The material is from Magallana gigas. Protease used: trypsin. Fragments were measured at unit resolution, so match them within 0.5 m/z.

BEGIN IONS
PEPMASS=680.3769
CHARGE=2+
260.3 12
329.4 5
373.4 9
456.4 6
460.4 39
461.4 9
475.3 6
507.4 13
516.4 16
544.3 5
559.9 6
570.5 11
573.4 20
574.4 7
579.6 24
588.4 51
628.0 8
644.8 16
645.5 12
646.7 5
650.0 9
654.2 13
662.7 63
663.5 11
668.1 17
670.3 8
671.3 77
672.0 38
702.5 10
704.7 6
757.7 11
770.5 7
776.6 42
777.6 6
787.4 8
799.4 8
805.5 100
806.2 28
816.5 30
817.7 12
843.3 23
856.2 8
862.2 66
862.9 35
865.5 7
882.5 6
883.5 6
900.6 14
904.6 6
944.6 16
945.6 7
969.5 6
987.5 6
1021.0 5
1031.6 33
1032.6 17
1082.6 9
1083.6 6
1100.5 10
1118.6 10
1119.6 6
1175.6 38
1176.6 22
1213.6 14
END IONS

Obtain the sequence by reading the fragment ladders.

In neutral form, the 2+ precursor at m/z 680.3769 has a mass of 1358.739 Da.

y-ion series, C-terminus onward, starting at 19.018 (water plus a proton):
y2 260.3: +241.3 = maybe K/Q + L/I; order not shown
y3 373.4: +113.1 = L/I
y4 460.4: +87.0 = S
y5 573.4: +113.0 = L/I
y6 702.5: +129.1 = E
y7 816.5: +114.0 = N
y8 944.6: +128.1 = K/Q
y9 1031.6: +87.0 = S
y10 1118.6: +87.0 = S
y11 1175.6: +57.0 = G
Subtracting the last y ion from MH+: 184.1 = maybe A + L/I, or P + S; order not shown

Take a proton (1.007) as the start and read the b series from the N-terminus:
b? 329.4: +328.4 = a gap, left open
b? 544.3: +214.9 = maybe K/Q + S, or N + T; order not shown
b? 787.4: +243.1 = maybe D + K/Q, or E + N, or G + W, or R + S; order not shown
b? 900.6: +113.2 = L/I
b? 987.5: +86.9 = S
b? 1100.5: +113.0 = L/I
b? 1213.6: +113.1 = L/I
Last b -> MH+ - H2O (whole peptide): 128.1 = K/Q

These singly charged ions give only part of the sequence: [184.1]GSS(K/Q)NELSLL(K/Q). L stands for leucine or isoleucine, which have the same mass.

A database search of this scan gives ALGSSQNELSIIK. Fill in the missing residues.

184.1 Da is AL, whose residues add up to 184.121.
The peptide's calculated mass is 1358.741 Da.

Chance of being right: 99%
Peak assignments: 260.3 -> y2, 373.4 -> y3, 460.4 -> y4, 573.4 -> y5, 702.5 -> y6, 816.5 -> y7, 944.6 -> y8, 1031.6 -> y9, 516.4 -> y9 2+, 1118.6 -> y10, 559.9 -> y10 2+, 1175.6 -> y11, 588.4 -> y11 2+, 329.4 -> b4, 544.3 -> b6, 787.4 -> b8, 900.6 -> b9, 987.5 -> b10, 1100.5 -> b11, 1213.6 -> b12, 507.4 -> y9-H2O 2+, 882.5 -> b9-H2O, 969.5 -> b10-H2O, 1082.6 -> b11-H2O, 671.3 -> p-H2O 2+, 461.4 -> y4 iso1, 574.4 -> y5 iso1, 817.7 -> y7 iso1, 945.6 -> y8 iso1, 1032.6 -> y9 iso1, 1119.6 -> y10 iso1, 1176.6 -> y11 iso1